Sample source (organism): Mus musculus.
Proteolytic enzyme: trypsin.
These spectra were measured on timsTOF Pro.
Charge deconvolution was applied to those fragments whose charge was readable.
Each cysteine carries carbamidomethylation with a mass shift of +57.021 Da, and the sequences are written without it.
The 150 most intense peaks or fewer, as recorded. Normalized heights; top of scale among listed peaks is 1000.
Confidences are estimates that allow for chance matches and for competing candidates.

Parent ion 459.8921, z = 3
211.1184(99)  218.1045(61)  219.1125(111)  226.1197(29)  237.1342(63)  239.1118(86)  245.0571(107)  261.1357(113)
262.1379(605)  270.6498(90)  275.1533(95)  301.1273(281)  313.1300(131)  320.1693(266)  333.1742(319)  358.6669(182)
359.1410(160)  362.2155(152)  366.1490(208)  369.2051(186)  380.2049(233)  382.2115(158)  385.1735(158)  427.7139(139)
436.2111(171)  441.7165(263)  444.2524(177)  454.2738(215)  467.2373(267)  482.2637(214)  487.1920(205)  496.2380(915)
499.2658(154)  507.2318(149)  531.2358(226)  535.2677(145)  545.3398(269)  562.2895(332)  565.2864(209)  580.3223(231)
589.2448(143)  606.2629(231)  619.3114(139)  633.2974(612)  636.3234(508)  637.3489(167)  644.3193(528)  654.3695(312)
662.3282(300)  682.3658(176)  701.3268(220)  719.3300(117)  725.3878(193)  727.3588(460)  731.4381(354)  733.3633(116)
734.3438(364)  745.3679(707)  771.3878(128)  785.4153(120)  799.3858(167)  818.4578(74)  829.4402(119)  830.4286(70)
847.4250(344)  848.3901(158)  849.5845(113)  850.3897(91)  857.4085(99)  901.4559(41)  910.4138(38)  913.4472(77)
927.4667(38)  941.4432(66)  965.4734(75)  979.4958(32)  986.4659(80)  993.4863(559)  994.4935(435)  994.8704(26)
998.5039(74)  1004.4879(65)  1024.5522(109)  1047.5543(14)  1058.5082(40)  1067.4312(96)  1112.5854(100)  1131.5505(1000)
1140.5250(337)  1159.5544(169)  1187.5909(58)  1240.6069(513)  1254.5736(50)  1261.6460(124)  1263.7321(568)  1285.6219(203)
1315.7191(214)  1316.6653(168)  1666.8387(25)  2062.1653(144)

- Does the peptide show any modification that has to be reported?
  Yes. To be listed: oxidation on M1.

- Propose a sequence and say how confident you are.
  M[Oxidation]VHFLTHYADK [firm, 99%]

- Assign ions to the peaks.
  219.11: a2; 262.14: y2; 320.17: b3-CH4SO; 333.17: y3; 358.67: y6-H2O 2+; 441.72: b7 2+; 467.24: b4-CH4SO; 487.19: internal HYAD; 496.24: y4; 499.27: internal HFLT; 531.24: b4; 580.32: b5-CH4SO; 633.30: y5; 644.32: b5; 727.36: b6-H2O; 734.34: y6; 745.37: b6; 847.43: y7; 1131.55: y9

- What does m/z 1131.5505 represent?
  The peak at m/z 1131.5505 comes from y9, that is, the last 9 residues (HFLTHYADK), charge 1+.